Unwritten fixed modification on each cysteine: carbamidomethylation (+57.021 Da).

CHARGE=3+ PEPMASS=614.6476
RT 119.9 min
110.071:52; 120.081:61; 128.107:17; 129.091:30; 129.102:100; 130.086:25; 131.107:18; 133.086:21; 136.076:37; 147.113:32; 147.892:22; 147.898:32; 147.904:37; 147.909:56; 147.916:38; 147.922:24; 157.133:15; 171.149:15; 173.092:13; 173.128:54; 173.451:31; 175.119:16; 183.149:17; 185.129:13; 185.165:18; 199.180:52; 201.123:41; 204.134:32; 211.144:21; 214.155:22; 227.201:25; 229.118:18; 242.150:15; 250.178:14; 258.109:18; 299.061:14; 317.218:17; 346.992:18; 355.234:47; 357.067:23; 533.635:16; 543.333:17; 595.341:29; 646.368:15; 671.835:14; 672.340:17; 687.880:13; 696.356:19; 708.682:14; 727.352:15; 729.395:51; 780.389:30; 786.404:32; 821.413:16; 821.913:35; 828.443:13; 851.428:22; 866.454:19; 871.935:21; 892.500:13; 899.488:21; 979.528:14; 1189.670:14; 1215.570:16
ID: VTGEIKAEYADSNFLGK
Confidence: 0.99
Calculated mass: 1840.9207 Da | Error: +0.2 ppm | Cleavages seen: 9 of 16 | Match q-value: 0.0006 | From protein: Porin (SMUL_3013, A0AA86DZD5) | Measured neutral mass: 1840.921 Da
Peak labels:
120.081 F immonium
129.102 y_1-H2O
130.086 y_1-NH3
136.076 Y immonium
147.113 y_1
173.128 a_2
201.123 b_2
204.134 y_2
317.218 y_3
671.835 y_12 2+
672.340 y_12 2+ 13C
780.389 y_7
821.413 y_15 2+
828.443 b_8
851.428 y_8
871.935 y_16 2+

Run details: The study covers Sulfurospirillum multivorans and Sulfurospirillum cavolei NBRC 109482. Experimental condition: material: cells; extract: crude extract, short SDS gel cleanup. Protease used: trypsin. These are HCD spectra acquired on Orbitrap Fusion.